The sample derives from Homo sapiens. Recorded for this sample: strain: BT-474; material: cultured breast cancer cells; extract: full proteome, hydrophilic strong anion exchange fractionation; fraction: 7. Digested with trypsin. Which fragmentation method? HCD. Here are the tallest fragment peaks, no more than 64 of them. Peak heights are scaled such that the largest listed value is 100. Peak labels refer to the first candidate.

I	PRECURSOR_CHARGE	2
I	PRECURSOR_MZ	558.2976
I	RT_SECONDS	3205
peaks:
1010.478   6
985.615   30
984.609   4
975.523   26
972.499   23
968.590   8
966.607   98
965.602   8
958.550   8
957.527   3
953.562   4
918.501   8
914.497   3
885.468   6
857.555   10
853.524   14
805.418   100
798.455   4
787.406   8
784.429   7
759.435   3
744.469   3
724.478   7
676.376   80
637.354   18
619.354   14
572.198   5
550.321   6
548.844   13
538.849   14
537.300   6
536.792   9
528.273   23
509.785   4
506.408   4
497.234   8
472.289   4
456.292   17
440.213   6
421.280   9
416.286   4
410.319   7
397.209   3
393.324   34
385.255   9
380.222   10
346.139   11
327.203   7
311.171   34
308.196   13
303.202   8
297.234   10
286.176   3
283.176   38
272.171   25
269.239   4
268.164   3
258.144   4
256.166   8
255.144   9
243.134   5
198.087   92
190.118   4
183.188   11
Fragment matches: y2 +PR at 272.171, y3 +L at 385.255, y4 +A at 456.292, y5 +Y at 619.354, y6 +G at 676.376, y7 +E at 805.418, y8 +L at 918.501, y9 +G at 975.523, b2 +[Carbamyl]-PG at 198.087, b3 +L at 311.171, b4 +E at 440.213, b5 +G at 497.234, y2-NH3 at 255.144, y7-H2O at 787.406, a3 at 283.176, LE internal at 243.134
Best candidate: [Carbamyl]-PGLEGYALPR (0.99)
Modified residues: carbamylation on the N-terminus | Formula: C50H78N14O15 | Theoretical neutral mass: 1114.5771 Da | Error: +3.2 ppm | Matched intensity: 49% | Source protein: DNA replication licensing factor MCM5 (MCM5, P33992) | Taxon: Homo sapiens | Residues whose order the peaks leave open: P9-R10